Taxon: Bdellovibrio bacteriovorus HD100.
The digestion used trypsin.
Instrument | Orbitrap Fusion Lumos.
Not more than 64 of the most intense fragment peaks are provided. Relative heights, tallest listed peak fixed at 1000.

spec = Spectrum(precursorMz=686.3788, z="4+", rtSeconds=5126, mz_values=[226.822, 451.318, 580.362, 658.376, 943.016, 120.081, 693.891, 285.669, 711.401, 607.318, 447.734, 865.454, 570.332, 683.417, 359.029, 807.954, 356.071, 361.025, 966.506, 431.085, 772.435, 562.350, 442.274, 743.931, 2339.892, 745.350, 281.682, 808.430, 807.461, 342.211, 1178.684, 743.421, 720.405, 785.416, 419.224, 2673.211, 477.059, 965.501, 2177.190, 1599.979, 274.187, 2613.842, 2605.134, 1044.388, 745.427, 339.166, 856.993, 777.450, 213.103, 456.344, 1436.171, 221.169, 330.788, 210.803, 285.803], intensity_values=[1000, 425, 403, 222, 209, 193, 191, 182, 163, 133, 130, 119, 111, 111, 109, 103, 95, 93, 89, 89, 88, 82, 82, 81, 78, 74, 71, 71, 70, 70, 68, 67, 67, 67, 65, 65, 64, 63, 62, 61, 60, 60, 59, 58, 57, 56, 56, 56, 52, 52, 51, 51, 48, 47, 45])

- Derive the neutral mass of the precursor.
  2741.486 Da; that is (m/z − 1.00728) times 4.

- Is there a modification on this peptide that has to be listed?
  Yes. On the peptide: a TMTpro tag on the N-terminus and a TMTpro tag on K20.

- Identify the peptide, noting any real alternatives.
  (tmtpro)-HQLPDGLLHAVGAVGDFMEK(tmtpro)
Match probability: 0.99
Runners-up: none

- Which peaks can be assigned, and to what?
  120.081 is F immonium | 281.682 is y2-H2O++ | 285.669 is b2++ | 342.211 is b3++ | 442.274 is b1 | 451.318 is y1 | 562.350 is y2-H2O | 570.332 is b2 | 580.362 is y2 | 658.376 is b9++ | 683.417 is b3 | 693.891 is b10++ | 711.401 is y3 | 743.421 is b11++ | 807.461 is b13++ | 856.993 is b14++ | 943.016 is b16++ | 1178.684 is b8